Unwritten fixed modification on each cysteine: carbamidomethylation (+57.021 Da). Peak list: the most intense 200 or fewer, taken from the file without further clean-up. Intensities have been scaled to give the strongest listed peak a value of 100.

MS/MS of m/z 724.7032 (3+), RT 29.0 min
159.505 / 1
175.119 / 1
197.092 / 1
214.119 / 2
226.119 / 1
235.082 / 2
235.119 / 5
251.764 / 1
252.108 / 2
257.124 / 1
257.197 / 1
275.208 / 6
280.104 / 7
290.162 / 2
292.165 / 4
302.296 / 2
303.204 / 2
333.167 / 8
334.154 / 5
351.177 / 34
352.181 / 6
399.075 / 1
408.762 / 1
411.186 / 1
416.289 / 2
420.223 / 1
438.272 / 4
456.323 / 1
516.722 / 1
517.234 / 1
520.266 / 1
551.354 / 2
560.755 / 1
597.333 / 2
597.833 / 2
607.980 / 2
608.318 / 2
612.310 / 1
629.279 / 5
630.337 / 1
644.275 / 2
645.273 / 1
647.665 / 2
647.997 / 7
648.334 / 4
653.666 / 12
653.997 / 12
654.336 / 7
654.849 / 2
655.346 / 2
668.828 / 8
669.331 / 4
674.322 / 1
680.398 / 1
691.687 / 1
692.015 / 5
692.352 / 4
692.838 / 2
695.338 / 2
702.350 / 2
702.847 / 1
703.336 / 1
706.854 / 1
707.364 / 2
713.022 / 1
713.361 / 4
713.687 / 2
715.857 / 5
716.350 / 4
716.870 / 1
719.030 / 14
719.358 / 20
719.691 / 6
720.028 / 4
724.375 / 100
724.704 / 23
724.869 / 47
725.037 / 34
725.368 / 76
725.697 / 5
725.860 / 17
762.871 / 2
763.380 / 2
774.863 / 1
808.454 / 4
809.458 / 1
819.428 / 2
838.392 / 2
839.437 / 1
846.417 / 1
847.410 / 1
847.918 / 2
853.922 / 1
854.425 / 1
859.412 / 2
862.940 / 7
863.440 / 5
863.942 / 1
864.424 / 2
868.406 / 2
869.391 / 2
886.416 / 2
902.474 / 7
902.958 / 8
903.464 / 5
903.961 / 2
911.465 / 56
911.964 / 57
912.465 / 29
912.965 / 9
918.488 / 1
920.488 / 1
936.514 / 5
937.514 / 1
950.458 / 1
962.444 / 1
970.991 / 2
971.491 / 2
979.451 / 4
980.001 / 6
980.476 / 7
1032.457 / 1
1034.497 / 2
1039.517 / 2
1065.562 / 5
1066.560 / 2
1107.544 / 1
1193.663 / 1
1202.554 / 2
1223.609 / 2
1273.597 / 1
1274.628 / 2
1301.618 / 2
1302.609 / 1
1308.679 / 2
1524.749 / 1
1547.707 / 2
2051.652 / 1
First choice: VNHPSISEDKEQQELYKK
ID confidence: 0.99
Modifications: none
Molecular formula: C94H150N26O33
Calculated mass: 2171.0859 Da
Precursor error: +0.9 ppm
Backbone bonds with an ion: 14 of 17
Order not shown by the fragments: V1-N2, S7-E8
Matched peaks: b(2)-NH3 197.092, b(2) 214.119, internal HP 235.119, internal NH 252.108, internal QQ 257.124, y(2)-H2O 257.197, y(2) 275.208, internal YK 292.165, b(3)-H2O 333.167, b(3)-NH3 334.154, b(3) 351.177, b(3) isotope 352.181, y(3) 438.272, y(4) 551.354, y(9)^2+ 597.333, y(9)^2+ isotope 597.833, y(15)^3+ 607.980, y(15)^3+ isotope 608.318, internal PSISED 629.279, b(6)-H2O 630.337, y(16)^3+ 653.666, y(16)^3+ isotope 653.997, y(16)^3+ 2nd isotope 654.336, y(10)^2+ 654.849, y(10)^2+ isotope 655.346, b(12)-NH3^2+ 674.322, y(5) 680.398, precursor-NH3^3+ 719.030, precursor-NH3^3+ isotope 719.358, precursor-NH3^3+ 2nd isotope 719.691, precursor-NH3^3+ 3rd isotope 720.028, precursor^3+ 724.704, precursor^3+ isotope 725.037, precursor^3+ 2nd isotope 725.368, precursor^3+ 3rd isotope 725.697, y(12)^2+ 762.871, y(6) 808.454, y(6) isotope 809.458, y(13)^2+ 819.428, b(8)-H2O 846.417, y(14)-H2O^2+ 853.922, y(14)-H2O^2+ isotope 854.425, b(15)-NH3^2+ 859.412, y(14)^2+ 862.940, y(14)^2+ isotope 863.440, y(14)^2+ 2nd isotope 863.942, b(8) 864.424, y(15)-H2O^2+ 902.474, y(15)-NH3^2+ 902.958, y(15)-NH3^2+ isotope 903.464, y(15)-NH3^2+ 2nd isotope 903.961, y(15)^2+ 911.465, y(15)^2+ isotope 911.964, y(15)^2+ 2nd isotope 912.465, y(15)^2+ 3rd isotope 912.965, y(7)-H2O 918.488, y(7) 936.514, y(7) isotope 937.514, y(16)-H2O^2+ 970.991, y(16)-H2O^2+ isotope 971.491, b(9) 979.451, y(16)^2+ 980.001, y(8) 1065.562, y(8) isotope 1066.560, b(10) 1107.544, y(9) 1193.663, y(10) 1308.679, y(12) 1524.749

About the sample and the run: enzyme=trypsin.